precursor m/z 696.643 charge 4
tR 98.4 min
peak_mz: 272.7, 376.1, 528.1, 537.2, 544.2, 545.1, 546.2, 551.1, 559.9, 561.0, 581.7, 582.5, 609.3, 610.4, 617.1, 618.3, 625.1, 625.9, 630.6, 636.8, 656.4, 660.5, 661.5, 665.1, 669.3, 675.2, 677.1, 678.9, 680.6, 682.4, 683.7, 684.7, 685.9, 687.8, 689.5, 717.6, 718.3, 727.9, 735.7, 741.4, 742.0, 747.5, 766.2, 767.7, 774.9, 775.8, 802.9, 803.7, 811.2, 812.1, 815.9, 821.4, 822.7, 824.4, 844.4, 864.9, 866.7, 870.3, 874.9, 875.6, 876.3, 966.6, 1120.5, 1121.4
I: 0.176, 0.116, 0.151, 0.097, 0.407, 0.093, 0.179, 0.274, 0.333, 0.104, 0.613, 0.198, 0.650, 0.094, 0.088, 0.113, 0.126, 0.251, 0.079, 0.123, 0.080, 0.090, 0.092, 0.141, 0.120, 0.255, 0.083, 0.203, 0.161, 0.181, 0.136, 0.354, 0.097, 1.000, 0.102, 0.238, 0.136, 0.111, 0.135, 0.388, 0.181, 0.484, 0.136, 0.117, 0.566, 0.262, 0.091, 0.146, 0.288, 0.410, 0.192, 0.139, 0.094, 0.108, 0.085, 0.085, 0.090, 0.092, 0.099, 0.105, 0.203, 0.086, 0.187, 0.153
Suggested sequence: [TMT6plex]-NALPPVLTTVNGQSPPEHSAPAK[TMT6plex]
Assignment confidence: 99%
PTMs: a TMT 6/10/11-plex tag on the N-terminus and a TMT 6/10/11-plex tag on K23 | Calculated mass: 2782.5383 Da | Explained intensity: 17% | Protein match: La-related protein 1 (LARP1, Q6PKG0) | Residues: 130-152 | Measured neutral mass: 2782.543 Da | Order not shown by the fragments: N1-L3, P4-T8, N11-G12, Q13-S14, P15-A20, P21-K23
Assigned peaks:
581.7 → y9++
774.9 → y13++
544.2 → y3
528.1 → b3
824.4 → y14++
689.5 → y11++
874.9 → y15++
545.1 → y3 M+1

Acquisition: This one is from Homo sapiens. Conditions of this sample: strain: WM3918; material: melanoma cells; genotype: CRKL overexpression; extract: anti-V5 immunoprecipitation; multiplexed groups: V5-tagged CRKL bait (6 replicates) and untagged CRKL control (5 replicates). The digesting enzyme was trypsin. Fragmentation: CID; instrument: Orbitrap Fusion Lumos. Low-resolution MS/MS; allow 0.5 m/z on fragment masses.